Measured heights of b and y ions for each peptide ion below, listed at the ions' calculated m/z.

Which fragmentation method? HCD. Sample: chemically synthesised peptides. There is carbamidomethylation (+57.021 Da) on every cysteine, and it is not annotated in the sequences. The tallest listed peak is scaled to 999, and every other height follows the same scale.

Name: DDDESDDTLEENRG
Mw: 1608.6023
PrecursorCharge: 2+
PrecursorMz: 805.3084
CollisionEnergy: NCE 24
mz: [231.06, 346.09, 346.18, 475.13, 475.23, 604.27, 717.35, 818.40, 933.43, 1048.45, 1135.49, 1264.53]
RelativeIntensity: [174, 446, 313, 236, 470, 590, 328, 266, 199, 270, 999, 212]
ion: ["b(2)", "b(3)", "y(3)", "b(4)", "y(4)", "y(5)", "y(6)", "y(7)", "y(8)", "y(9)", "y(10)", "y(11)"]

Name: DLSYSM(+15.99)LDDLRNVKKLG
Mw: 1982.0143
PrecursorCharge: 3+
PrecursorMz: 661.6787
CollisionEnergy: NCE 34
mz: [229.12, 316.15, 317.22, 445.31, 464.31, 521.82, 635.88, 709.40, 752.91, 834.44, 877.96, 927.61, 1042.64, 1157.66, 1270.75]
RelativeIntensity: [999, 312, 499, 190, 222, 188, 259, 180, 676, 331, 372, 186, 116, 171, 150]
ion: ["b(2)", "b(3)", "y(3)", "y(4)", "y(8)^2", "y(9)^2", "y(11)^2", "y(12)^2", "y(13)^2", "y(14)^2", "y(15)^2", "y(8)", "y(9)", "y(10)", "y(11)"]

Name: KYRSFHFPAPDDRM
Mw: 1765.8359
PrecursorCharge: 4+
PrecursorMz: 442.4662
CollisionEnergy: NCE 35
mz: [150.06, 273.81, 306.16, 317.14, 322.84, 355.19, 410.22, 411.22, 421.19, 483.75, 532.28, 536.21, 567.80, 633.27, 682.37, 704.30, 819.43, 966.49]
RelativeIntensity: [40, 9, 172, 293, 17, 20, 845, 58, 493, 999, 77, 299, 48, 716, 14, 57, 75, 18]
ion: ["y(1)", "b(6)^3", "y(2)", "y(5)^2", "b(7)^3", "b(8)^3", "b(6)^2", "b(10)^3", "y(3)", "b(7)^2", "b(8)^2", "y(4)", "b(9)^2", "y(5)", "b(5)", "y(6)", "b(6)", "b(7)"]

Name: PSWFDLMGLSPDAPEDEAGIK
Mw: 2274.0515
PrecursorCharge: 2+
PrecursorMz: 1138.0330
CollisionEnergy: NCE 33
mz: [147.11, 185.09, 317.22, 371.17, 388.26, 517.30, 518.24, 632.33, 633.27, 746.35, 858.42, 877.39, 929.46, 934.41, 1044.48, 1047.50, 1141.54, 1228.57, 1341.65, 1398.67, 1529.72]
RelativeIntensity: [110, 172, 163, 266, 215, 282, 132, 179, 664, 195, 720, 101, 691, 117, 92, 100, 999, 694, 173, 747, 249]
ion: ["y(1)", "b(2)", "y(3)", "b(3)", "y(4)", "y(5)", "b(4)", "y(6)", "b(5)", "b(6)", "y(8)", "b(7)", "y(9)", "b(8)", "y(10)", "b(9)", "y(11)", "y(12)", "y(13)", "y(14)", "y(15)"]

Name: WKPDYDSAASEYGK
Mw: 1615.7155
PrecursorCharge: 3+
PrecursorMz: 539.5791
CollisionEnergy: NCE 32
mz: [147.11, 158.09, 204.13, 264.13, 292.14, 315.18, 327.66, 345.67, 363.18, 367.20, 403.18, 406.69, 446.70, 464.21, 482.21, 496.24, 527.26, 583.27, 651.78, 654.31, 690.32, 715.83, 725.35, 805.35, 812.38, 892.38, 927.41, 963.42, 1034.46, 1090.47, 1205.50, 1250.53, 1302.55]
RelativeIntensity: [121, 48, 353, 7, 39, 103, 46, 10, 10, 624, 69, 11, 72, 9, 16, 200, 40, 832, 47, 999, 22, 37, 279, 83, 195, 83, 50, 59, 8, 22, 24, 4, 12]
ion: ["y(1)", "b(2)^2", "y(2)", "b(4)^2", "y(5)^2", "b(2)", "y(6)^2", "b(5)^2", "y(7)^2", "y(3)", "b(6)^2", "y(8)^2", "b(7)^2", "y(9)^2", "b(8)^2", "y(4)", "b(4)", "y(5)", "y(12)^2", "y(6)", "b(5)", "y(13)^2", "y(7)", "b(6)", "y(8)", "b(7)", "y(9)", "b(8)", "b(9)", "y(10)", "y(11)", "b(11)", "y(12)"]

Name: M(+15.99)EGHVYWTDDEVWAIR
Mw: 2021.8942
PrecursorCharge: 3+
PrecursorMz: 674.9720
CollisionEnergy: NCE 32
mz: [175.12, 288.20, 359.24, 460.19, 471.17, 545.32, 570.23, 625.74, 644.39, 733.30, 773.43, 888.46, 919.38, 1003.48, 1104.53, 1379.52]
RelativeIntensity: [184, 104, 296, 32, 145, 999, 151, 51, 366, 253, 189, 233, 142, 390, 192, 65]
ion: ["y(1)", "y(2)", "y(3)", "b(7)^2", "b(4)", "y(4)", "b(5)", "b(10)^2", "y(5)", "b(6)", "y(6)", "y(7)", "b(7)", "y(8)", "y(9)", "b(11)"]